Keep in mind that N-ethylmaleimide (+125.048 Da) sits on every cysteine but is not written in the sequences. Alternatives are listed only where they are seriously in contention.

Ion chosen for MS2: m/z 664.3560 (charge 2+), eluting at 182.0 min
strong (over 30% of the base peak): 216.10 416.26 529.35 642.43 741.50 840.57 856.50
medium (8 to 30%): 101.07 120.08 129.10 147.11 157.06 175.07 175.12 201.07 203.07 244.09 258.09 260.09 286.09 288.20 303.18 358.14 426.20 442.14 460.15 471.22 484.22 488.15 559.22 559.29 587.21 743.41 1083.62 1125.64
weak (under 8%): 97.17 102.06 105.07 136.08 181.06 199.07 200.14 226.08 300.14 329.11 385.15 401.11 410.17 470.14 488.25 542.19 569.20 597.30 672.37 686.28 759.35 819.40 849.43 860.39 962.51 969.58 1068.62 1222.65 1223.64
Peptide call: SDGCVVLLLQR
Estimated probability: 0.99
Alternatives: none in contention
Mass error: +0.7 ppm | Bond coverage: 9 of 10 | Neutral mass: 1326.697 Da
Explained peaks: y1 at 175.12, y2 at 303.18, y3 at 416.26, y4 at 529.35, y5 at 642.43, y6 at 741.50, y7 at 840.57, y8 at 1068.62, y9 at 1125.64, b2 at 203.07, b3 at 260.09, b4 at 488.15, b5 at 587.21, b6 at 686.28, y10-NH3 at 1223.64, b4-H2O at 470.14, b5-H2O at 569.20, a2 at 175.07, a4 at 460.15, a5 at 559.22, GC-CO internal at 258.09, GC internal at 286.09, GCV internal at 385.15, DGC internal at 401.11, GCVV internal at 484.22, Imm-Q at 101.07

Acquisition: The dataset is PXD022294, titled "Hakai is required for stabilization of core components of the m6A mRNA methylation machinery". Sample species: Drosophila melanogaster. Digested with trypsin. The mass spectrometer used was Q Exactive Plus, with HCD as the fragmentation method.